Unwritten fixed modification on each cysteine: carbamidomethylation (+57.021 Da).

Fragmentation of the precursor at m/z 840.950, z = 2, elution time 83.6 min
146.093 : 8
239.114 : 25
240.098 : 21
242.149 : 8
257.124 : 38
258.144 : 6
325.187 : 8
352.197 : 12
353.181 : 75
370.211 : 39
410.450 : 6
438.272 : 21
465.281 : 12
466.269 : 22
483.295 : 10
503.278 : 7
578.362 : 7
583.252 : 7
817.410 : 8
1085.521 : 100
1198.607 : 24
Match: QQLIIPGNNAEEVQK, good, 90%
Mods: none
Chemical formula: C72H121N21O25
Calculated monoisotopic mass: 1679.8842 Da
Share of listed intensity explained: 91%
Protein's organism: Caenorhabditis elegans
Observed mass: 1679.885 Da
Order not shown by the fragments: P6-N8, N9-E11, E12-K15
What each peak is: 503.278: y4, 817.410: y7, 1085.521: y10, 1198.607: y11, 257.124: b2, 370.211: b3, 483.295: b4, 258.144: y2-NH3, 239.114: b2-H2O, 240.098: b2-NH3, 352.197: b3-H2O, 353.181: b3-NH3, 465.281: b4-H2O, 466.269: b4-NH3, 578.362: b5-H2O, 242.149: internal QL, 583.252: internal PGNNAE

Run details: Species of origin: Caenorhabditis elegans. Sample conditions: material: whole animals, neuronal proteins labelled by TurboID; genotype: pan-neuronal pkc-1(A160E) gain of function; pan-neuronal TurboID; time: young adult; extract: streptavidin-enriched proteins, total peptides. The digest was prepared with trypsin. Tandem mass spectra were obtained on Q Exactive HF by means of HCD fragmentation.